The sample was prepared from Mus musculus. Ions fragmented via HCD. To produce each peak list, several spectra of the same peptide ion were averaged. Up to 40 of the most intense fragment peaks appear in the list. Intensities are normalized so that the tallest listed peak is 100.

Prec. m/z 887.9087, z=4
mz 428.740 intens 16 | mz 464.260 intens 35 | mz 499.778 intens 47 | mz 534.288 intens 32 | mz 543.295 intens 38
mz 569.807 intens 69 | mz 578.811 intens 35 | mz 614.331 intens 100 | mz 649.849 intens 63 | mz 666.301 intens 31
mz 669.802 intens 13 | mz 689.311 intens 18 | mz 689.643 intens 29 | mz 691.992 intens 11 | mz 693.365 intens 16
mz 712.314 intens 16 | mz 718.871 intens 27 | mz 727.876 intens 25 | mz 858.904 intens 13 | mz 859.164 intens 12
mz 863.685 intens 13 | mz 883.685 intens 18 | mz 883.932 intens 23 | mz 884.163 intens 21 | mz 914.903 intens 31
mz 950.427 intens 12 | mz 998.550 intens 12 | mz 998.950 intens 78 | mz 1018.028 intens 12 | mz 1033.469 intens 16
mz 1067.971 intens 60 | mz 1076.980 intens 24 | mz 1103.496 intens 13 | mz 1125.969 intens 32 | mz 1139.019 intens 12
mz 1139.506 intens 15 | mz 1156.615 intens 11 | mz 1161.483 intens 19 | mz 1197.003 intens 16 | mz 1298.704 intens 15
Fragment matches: 428.74 b8^2+, 464.26 b9^2+, 499.78 b10^2+, 534.29 b11-H2O^2+, 543.30 b11^2+, 569.81 b12-H2O^2+, 578.81 b12^2+, 614.33 b13^2+, 649.85 b14^2+, 666.30 y19^3+, 693.37 b15^2+, 727.88 b16-H3PO4^2+, 914.90 y17^2+, 950.43 y18^2+, 998.55 b10, 998.95 y19^2+, 1033.47 y20-H3PO4^2+, 1076.98 y21-H3PO4^2+, 1125.97 y21^2+, 1139.02 b25^2+, 1139.51 b25^2+ M+1, 1156.62 b12, 1161.48 y22^2+, 1197.00 y23^2+
Putative IDs: {"(+144.10)-RPAASSAAAASAAASS(+79.97)PAGGGGEAQELLEHC(+57.02)GVC(+57.02)R": 0.90}
Modifications: an iTRAQ 4-plex tag on the N-terminus, phosphorylation on S16, carbamidomethylation on C31 and carbamidomethylation on C34; Intensity explained: 71%; Cleavages seen: 12 of 34; Source protein: Transcription intermediary factor 1-beta (Trim28, Q62318); Order not fixed by the main ion series: R1-A8, G19-Q25, E26-R35